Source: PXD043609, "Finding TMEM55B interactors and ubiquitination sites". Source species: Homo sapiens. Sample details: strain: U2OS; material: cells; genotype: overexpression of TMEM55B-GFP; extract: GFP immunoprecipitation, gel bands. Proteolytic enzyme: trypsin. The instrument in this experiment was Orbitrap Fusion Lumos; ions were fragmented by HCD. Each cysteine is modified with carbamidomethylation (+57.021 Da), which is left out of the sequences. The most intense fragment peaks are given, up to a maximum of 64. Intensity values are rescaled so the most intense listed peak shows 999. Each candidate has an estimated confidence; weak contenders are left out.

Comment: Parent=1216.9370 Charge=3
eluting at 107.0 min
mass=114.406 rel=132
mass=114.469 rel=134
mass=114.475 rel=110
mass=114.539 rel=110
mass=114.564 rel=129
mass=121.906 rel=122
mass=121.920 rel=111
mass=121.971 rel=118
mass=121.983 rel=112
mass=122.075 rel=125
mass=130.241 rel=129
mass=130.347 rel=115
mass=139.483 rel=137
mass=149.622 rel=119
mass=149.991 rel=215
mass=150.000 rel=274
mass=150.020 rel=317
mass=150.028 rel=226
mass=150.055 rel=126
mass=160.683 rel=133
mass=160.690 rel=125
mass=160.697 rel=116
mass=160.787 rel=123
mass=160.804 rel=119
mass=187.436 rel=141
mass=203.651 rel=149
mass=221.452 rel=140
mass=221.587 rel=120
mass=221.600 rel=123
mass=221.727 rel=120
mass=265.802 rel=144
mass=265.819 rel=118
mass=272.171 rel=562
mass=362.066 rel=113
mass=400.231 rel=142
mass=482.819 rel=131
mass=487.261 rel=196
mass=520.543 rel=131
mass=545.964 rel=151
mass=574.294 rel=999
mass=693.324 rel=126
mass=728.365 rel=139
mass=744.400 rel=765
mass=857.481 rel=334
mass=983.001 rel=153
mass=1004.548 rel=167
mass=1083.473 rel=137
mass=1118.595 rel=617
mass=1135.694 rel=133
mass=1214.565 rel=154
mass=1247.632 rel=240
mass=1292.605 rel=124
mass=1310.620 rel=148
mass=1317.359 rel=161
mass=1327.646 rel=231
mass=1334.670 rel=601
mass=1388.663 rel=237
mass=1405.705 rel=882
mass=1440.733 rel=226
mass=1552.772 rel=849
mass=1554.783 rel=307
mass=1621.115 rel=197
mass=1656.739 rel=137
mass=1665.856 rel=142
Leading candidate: EGTPLNNSNSSLLLMNGPGSLFASENFLGISSQPR [90%]
Modified residues: none | Molecular formula: C157H250N44O54S | Mass error: +0.1 ppm | Matched intensity: 52% | Bonds covered: 16 of 34 | From protein: Zinc finger CCCH domain-containing protein 7A (ZC3H7A, Q8IWR0) | Organism: Homo sapiens | Order not shown by the fragments: E1-L12, M15-S20, G29-I30, P34-R35
Assigned peaks: [(272.171, "y2"), (400.231, "y3"), (487.261, "y4"), (574.294, "y5"), (744.400, "y7"), (857.481, "y8"), (1004.548, "y9"), (1083.473, "b11-H2O"), (1118.595, "y10"), (1214.565, "b12"), (1247.632, "y11"), (1310.620, "b13-NH3"), (1327.646, "b13"), (1334.670, "y12"), (1405.705, "y13"), (1440.733, "b14"), (1552.772, "y14"), (1665.856, "y15")]